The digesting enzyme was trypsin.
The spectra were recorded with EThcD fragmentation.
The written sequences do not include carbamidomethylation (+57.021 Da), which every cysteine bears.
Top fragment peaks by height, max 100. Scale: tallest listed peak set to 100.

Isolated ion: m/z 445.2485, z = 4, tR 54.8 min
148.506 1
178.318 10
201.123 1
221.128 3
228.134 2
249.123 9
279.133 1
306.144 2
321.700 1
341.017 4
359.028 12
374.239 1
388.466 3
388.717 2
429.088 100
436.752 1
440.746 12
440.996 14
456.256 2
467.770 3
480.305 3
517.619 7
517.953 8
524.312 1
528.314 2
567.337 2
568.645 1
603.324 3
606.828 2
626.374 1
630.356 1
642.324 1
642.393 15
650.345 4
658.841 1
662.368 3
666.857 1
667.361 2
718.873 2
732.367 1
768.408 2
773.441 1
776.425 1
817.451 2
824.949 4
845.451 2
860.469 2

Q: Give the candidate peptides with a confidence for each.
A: QVPNFELRPNSHVLK (very strong, 99%)

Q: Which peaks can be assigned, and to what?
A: 517.619 -> y(13) 3+ | 388.466 -> y(13) 4+ | 480.305 -> z(4) | 567.337 -> z(5) | 467.770 -> z(8) 2+ | 524.312 -> z(9) 2+ | 662.368 -> z(11) 2+ | 817.451 -> z(14) 2+ | 228.134 -> b(2) | 456.256 -> c(4) | 603.324 -> c(5) | 732.367 -> c(6) | 845.451 -> c(7) | 606.828 -> c(10) 2+ | 650.345 -> c(11) 2+ | 718.873 -> c(12) 2+ | 768.408 -> c(13) 2+ | 824.949 -> c(14) 2+ | 440.746 -> precursor-H2O 4+ | 440.996 -> precursor-NH3 4+ | 388.717 -> y(13) 4+ isotope | 517.953 -> y(13) 3+ isotope